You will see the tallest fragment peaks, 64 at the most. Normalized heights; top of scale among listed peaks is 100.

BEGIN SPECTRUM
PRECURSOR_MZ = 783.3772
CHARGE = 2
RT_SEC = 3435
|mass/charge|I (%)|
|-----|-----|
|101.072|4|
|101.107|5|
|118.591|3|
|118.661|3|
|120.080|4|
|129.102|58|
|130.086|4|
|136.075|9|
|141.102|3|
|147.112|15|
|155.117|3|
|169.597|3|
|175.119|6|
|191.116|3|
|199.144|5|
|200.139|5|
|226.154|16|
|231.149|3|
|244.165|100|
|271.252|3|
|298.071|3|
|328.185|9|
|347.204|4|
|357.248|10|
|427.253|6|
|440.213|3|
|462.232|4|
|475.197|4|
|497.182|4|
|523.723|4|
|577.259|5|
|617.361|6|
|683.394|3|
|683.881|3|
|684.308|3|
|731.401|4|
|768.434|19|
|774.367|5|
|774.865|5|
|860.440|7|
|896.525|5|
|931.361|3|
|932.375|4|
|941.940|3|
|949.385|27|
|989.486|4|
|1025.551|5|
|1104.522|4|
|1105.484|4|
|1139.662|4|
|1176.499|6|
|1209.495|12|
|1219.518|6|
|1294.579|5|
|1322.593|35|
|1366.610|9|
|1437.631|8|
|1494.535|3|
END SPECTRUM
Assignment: KAFDDEENPYLPK
Match probability: 99%
Close rivals: none
Modified residues: none | Precursor error: -0.7 ppm | Backbone bonds with an ion: 12 of 12
Peak identities:
mz,ion
147.11,y1
244.17,y2
357.25,y3
617.36,y5
731.40,y6
860.44,y7
989.49,y8
1104.52,y9
1366.61,y11
1437.63,y12
200.14,b2
347.20,b3
462.23,b4
577.26,b5
949.39,b8
475.20,b8^2
523.72,b9^2
1209.50,b10
1322.59,b11
129.10,y1-H2O
130.09,y1-NH3
226.15,y2-H2O
931.36,b8-H2O
932.38,b8-NH3
101.11,a1
774.37,precursor-H2O^2
774.87,precursor-NH3^2
120.08,imm. F
136.08,imm. Y

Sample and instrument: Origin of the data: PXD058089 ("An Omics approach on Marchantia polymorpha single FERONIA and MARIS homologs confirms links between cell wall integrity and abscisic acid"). Biological source: Marchantia polymorpha. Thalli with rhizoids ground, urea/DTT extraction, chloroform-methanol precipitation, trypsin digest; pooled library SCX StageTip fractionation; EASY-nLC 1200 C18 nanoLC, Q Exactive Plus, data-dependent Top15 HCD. Digestion of the proteins employed trypsin. Instrument and fragmentation method: Q Exactive Plus, HCD.